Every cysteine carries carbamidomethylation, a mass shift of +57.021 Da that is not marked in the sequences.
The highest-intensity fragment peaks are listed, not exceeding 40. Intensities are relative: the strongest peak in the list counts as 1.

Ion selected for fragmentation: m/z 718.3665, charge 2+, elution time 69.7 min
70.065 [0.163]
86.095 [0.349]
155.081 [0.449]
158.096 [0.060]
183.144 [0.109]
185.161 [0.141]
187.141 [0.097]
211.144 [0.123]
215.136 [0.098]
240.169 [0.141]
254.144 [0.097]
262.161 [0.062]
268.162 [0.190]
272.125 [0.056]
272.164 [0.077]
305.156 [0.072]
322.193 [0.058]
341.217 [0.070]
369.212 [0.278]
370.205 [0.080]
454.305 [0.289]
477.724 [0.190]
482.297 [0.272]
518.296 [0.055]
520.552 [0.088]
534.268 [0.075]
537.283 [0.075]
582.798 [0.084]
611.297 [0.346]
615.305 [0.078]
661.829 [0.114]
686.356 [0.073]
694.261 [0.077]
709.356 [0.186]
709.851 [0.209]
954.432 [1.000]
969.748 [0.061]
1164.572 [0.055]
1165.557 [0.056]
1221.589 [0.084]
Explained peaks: 954.432 y8; 155.081 int(GP); 86.095 imm L/I; 611.297 y11^2; 454.305 a5; 369.212 b4; 482.297 b5; 709.851 prec-NH3^2; 477.724 y8^2; 709.356 prec-H2O^2; 70.065 imm P; 211.144 int(PI); 661.829 y12^2; 215.136 b2; 187.141 a2; 582.798 y10^2; 1221.589 y11; 272.164 b3; 534.268 y9^2; 305.156 y2-NH3; 341.217 a4; 322.193 y2; 1164.572 y10
First choice: LTGPIPDSFGEFR
ID confidence: 99%
Calculated mass: 1434.7143 Da
Precursor mass error: +2.9 ppm
Matched intensity: 76%
Measured neutral mass: 1434.718 Da
Stretches of unproven order: P6-E11, F12-R13

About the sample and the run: In terms of species, the sample is from Morus alba. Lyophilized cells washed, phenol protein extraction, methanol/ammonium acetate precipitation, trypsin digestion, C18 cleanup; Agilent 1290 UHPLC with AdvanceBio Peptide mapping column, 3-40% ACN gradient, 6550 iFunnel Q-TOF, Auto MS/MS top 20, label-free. Sample details: material: suspension culture cells; extract: total protein, phenol extraction, tryptic digest; time: 48 h. The proteins were cleaved with trypsin. Instrument and fragmentation method: 6550 iFunnel Q-TOF LC/MS, CID.